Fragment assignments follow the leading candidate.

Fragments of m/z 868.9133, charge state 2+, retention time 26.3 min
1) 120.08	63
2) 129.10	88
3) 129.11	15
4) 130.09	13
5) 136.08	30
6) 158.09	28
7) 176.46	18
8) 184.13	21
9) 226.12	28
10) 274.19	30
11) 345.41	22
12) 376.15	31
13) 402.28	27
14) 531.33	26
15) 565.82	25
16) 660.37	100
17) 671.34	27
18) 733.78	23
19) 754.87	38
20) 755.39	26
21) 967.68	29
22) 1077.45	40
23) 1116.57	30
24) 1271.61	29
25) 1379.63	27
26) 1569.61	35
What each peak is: 274.19 -> y2 +VR, 402.28 -> y3 +K, 531.33 -> y4 +E, 660.37 -> y5 +E, 754.87 -> y12²⁺, 376.15 -> b3 +[+42.0106]-ADF, 1077.45 -> b9, 158.09 -> y1-NH3, 120.08 -> Imm-F
Assignment: [+42.0106]-ADFEDRVSDEEKVR
Confidence: 90%
Chemical formula: C72H113N21O29 | Calculated monoisotopic mass: 1735.8013 Da | Precursor error: +6.2 ppm | Explained intensity: 44% | Cleavages seen: 6 of 13 | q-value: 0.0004 | Species: Mus musculus | Neutral mass: 1735.812 Da

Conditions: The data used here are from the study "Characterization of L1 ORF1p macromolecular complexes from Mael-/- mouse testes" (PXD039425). This one is from Mus musculus. Conditions of this sample: strain: C57BL/6; material: testis extract; genotype: Mael knockout; time: 3 months of age; treatment: anti-ORF1p immunoprecipitation; rnase treatment: none. The peptides result from digestion with trypsin. For these measurements the instrument was Q Exactive and fragmentation was done by HCD.